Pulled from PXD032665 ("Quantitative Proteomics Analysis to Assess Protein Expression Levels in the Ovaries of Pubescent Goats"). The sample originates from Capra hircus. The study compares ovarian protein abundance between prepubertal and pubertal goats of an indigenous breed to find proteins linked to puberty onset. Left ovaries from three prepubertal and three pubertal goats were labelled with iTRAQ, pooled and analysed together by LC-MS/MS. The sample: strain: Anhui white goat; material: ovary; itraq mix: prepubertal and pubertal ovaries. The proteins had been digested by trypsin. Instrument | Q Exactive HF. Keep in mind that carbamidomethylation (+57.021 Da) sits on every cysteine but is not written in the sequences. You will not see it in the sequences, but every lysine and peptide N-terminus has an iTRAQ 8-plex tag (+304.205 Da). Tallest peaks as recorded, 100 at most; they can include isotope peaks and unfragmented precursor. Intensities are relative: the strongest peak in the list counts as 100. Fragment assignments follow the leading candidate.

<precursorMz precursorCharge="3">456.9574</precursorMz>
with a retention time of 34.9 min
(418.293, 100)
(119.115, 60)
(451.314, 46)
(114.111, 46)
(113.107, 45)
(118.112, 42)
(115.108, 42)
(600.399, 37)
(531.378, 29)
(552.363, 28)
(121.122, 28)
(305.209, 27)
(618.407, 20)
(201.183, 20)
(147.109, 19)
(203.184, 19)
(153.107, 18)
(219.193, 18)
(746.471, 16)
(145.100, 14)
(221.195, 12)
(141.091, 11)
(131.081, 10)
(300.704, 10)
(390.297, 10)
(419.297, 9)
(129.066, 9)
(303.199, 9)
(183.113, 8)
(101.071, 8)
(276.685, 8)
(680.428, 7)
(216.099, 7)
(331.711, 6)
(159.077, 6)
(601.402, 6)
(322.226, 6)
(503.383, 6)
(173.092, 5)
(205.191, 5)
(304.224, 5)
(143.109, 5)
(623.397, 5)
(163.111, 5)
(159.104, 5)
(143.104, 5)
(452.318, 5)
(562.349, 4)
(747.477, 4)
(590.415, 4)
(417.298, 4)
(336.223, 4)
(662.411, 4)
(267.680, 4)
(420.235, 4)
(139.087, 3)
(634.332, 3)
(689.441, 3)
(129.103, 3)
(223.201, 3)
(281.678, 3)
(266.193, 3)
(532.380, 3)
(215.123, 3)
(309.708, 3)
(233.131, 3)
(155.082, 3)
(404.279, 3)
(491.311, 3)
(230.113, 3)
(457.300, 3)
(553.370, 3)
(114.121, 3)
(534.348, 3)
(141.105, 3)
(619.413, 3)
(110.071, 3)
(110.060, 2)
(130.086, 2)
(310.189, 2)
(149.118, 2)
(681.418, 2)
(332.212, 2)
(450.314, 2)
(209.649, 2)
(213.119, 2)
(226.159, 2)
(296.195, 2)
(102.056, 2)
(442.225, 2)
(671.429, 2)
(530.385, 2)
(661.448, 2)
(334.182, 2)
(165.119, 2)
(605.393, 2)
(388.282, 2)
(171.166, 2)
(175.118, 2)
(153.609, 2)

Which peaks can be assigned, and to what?
b1: 418.293
reporter: 119.115
y1: 451.314
reporter: 114.111
reporter: 113.107
reporter: 118.112
reporter: 115.108
b3-H2O: 600.399
b2: 531.378
y2: 552.363
reporter: 121.122
tag ion: 305.209
b3: 618.407
b5: 746.471
internal SA-CO: 131.081
a1: 390.297
b1 isotope: 419.297
internal AG: 129.066
y3-H2O++: 303.199
internal AG-CO: 101.071
y2++: 276.685
y4: 680.428
y4-H2O++: 331.711
internal SA: 159.077
b3-H2O isotope: 601.402
a2: 503.383
internal AT: 173.092
y3: 623.397
y1 isotope: 452.318
b5 isotope: 747.477
a3: 590.415
y4-H2O: 662.411
y2-H2O++: 267.680
b4: 689.441
b2 isotope: 532.380
internal AT-H2O: 155.082
internal GAT: 230.113
y2 isotope: 553.370
reporter: 114.121
y2-H2O: 534.348
b3 isotope: 619.413
y4-H2O++ isotope: 332.212
y1++: 226.159
b4-H2O: 671.429
a4: 661.448
y3-H2O: 605.393

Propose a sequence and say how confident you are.
- LLSAGATK [99%]

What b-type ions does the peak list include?
b1, b2, b3, b4 and b5.